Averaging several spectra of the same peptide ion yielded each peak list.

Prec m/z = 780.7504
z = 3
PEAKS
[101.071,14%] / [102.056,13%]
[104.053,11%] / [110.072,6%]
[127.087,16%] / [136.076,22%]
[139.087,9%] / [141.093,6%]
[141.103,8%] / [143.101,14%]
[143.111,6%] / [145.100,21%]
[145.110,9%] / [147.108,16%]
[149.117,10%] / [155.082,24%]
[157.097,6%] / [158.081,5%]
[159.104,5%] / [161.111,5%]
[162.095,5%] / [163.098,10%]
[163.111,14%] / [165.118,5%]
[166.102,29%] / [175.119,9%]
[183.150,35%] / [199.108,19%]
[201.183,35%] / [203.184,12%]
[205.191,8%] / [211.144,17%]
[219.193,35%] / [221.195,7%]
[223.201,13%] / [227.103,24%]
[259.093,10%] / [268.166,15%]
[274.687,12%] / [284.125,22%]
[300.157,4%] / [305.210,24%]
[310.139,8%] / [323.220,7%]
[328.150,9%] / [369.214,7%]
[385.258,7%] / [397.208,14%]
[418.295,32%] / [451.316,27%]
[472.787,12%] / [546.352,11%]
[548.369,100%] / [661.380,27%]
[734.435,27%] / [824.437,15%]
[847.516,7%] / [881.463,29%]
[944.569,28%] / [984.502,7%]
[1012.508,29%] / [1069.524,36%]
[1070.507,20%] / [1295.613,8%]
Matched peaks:
ion	m/z
y1	451.316
y2	548.369
y2^2+	274.687
y4	734.435
y5	847.516
y6	944.569
y6^2+	472.787
b1	418.295
b2	546.352
b3	661.380
b4	824.437
b5	881.463
b6	1012.508
b7	1069.524
b9	1295.613
a6	984.502
int GP-CO	127.087
int GP	155.082
int PL-CO	183.150
int TP	199.108
int PL	211.144
int PE	227.103
int PLG	268.166
int GPE	284.125
int LGE	300.157
int PET-H2O	310.139
int PET	328.150
int TPLG	369.214
int PLGE	397.208
Imm-Q	101.071
Imm-E	102.056
Imm-M	104.053
Imm-Y	136.076
cleaved tag	305.210
Suggested sequence: [iTRAQ8plex]-LQDYGMGPETPLGEPK[iTRAQ8plex] [very strong, 99%]
PTMs: an iTRAQ 8-plex tag on the N-terminus and an iTRAQ 8-plex tag on K16 | Theoretical neutral mass: 2339.2293 Da | Species: Escherichia coli

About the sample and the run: In terms of species, the sample is from Escherichia coli. Peptide fragmentation: HCD.